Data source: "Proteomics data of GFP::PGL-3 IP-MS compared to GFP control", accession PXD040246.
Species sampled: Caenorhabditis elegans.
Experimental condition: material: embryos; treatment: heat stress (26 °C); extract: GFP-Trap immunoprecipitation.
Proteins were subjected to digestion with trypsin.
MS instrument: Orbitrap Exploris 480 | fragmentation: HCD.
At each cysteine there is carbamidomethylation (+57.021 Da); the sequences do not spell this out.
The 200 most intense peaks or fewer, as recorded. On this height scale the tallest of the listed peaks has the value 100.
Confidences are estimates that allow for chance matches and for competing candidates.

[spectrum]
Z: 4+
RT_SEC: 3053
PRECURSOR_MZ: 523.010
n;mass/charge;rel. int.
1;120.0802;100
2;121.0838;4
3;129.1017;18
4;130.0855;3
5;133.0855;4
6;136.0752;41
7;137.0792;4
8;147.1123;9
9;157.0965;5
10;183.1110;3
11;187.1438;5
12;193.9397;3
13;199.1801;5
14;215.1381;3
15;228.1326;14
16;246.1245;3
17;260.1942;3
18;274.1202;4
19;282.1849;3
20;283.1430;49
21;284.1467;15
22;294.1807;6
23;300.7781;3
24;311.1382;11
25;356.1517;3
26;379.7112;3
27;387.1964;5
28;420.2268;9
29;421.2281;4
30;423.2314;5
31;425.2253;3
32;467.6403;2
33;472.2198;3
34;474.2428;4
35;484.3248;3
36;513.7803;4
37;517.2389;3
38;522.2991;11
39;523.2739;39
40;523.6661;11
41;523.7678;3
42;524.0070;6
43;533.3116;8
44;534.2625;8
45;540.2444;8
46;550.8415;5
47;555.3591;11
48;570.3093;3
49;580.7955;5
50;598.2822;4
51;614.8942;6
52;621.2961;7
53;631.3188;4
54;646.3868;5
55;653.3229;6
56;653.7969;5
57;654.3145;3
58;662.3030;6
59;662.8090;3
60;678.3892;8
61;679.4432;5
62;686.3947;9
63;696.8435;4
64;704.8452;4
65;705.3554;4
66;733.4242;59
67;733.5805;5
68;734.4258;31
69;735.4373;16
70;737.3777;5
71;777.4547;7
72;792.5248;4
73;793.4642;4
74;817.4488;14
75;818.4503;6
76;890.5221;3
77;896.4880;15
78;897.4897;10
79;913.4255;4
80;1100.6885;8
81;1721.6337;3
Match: KYNQFFTHEQLLDMFK - 0.99
Formula: C98H141N23O26S
Monoisotopic mass: 2088.0139 Da
Cleavages seen: 12 of 15
Source protein: Fatty acid synthase (fasn-1, P91871)
Residues: 1443-1458
Interpreted peaks:
m/z 147.1123: y1+
m/z 294.1807: y2+
m/z 425.2253: y3+
m/z 540.2444: y4+
m/z 653.3229: y5+
m/z 580.7955: y9++
m/z 631.3188: y10++
m/z 704.8452: y11++
m/z 654.3145: y15+++
m/z 534.2625: b4+
m/z 598.2822: b9++
m/z 662.3030: b10++
m/z 129.1017: y1-H2O+
m/z 130.0855: y1-NH3+
m/z 517.2389: b4-NH3+
m/z 653.7969: b10-NH3++
m/z 120.0802: immonium F
m/z 136.0752: immonium Y
m/z 121.0838: immonium F isotope
m/z 137.0792: immonium Y isotope
m/z 662.8090: b10++ isotope